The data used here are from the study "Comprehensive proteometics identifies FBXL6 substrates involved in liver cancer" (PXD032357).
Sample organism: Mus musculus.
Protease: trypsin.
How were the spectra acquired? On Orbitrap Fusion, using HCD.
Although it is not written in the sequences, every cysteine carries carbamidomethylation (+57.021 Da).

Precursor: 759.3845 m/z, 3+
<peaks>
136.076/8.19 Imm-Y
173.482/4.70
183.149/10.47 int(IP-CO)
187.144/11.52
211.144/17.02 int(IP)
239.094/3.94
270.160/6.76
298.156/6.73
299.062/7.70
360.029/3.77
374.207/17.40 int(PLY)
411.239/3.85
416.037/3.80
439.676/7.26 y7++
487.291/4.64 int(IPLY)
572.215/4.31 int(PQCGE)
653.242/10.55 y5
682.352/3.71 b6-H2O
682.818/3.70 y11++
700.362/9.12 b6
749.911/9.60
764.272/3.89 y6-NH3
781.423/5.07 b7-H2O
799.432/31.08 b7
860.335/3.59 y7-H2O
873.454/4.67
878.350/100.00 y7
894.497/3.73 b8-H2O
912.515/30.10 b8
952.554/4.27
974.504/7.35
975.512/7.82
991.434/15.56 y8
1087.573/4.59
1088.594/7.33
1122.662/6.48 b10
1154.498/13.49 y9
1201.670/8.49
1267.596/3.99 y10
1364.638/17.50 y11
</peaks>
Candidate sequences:
1. LK[GG]AGDTVIPLYIPQCGECK 90%
Mods: a diglycine remnant of ubiquitin on K2
Share of listed intensity explained: 76%
Bonds covered: 8 of 18
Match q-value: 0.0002
Protein: Alcohol dehydrogenase class-3 (Adh5, P28474)
Protein's organism: Mus musculus
Observed mass: 2275.132 Da
Order taken from the database: L1-T6, P13-Q14, C15-K19